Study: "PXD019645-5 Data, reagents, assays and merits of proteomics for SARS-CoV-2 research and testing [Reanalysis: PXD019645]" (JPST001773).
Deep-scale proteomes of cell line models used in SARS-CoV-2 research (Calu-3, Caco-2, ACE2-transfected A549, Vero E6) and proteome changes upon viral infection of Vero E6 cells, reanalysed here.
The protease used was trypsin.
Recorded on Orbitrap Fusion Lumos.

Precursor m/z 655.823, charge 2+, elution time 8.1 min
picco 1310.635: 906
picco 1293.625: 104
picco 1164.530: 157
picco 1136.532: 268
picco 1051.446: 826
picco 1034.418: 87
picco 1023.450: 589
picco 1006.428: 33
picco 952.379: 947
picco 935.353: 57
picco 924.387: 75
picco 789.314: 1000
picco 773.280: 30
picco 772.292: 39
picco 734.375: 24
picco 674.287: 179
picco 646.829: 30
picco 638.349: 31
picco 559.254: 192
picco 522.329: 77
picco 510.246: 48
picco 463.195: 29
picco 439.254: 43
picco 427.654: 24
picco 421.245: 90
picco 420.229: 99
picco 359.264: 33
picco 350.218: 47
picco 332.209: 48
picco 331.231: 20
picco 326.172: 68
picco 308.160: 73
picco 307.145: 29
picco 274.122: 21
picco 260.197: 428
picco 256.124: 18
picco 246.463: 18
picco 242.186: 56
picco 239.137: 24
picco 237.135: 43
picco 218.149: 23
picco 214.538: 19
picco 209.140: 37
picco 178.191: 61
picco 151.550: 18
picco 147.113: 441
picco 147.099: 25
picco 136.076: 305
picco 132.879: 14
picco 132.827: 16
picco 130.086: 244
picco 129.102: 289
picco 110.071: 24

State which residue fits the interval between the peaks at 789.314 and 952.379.
Gap: 163.065 | Match: tyrosine (Y) | Residue mass: 163.063

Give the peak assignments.
147.113	y1
260.197	y2
359.264	y3
522.329	y4
674.287	b5
789.314	b6
952.379	b7
1051.446	b8
1164.530	b9
129.102	y1-H2O
130.086	y1-NH3
242.186	y2-H2O
734.375	y6-H2O
1136.532	y9-H2O
772.292	b6-NH3
935.353	b7-NH3
1034.418	b8-NH3
924.387	a7
1023.450	a8
1310.635	parent
136.076	Y immonium

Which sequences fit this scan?
RTWDDDYVLK - very strong

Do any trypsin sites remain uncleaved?
1 in total, after R1.

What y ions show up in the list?
y1, y2, y3 and y4.

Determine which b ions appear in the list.
b5, b6, b7, b8 and b9.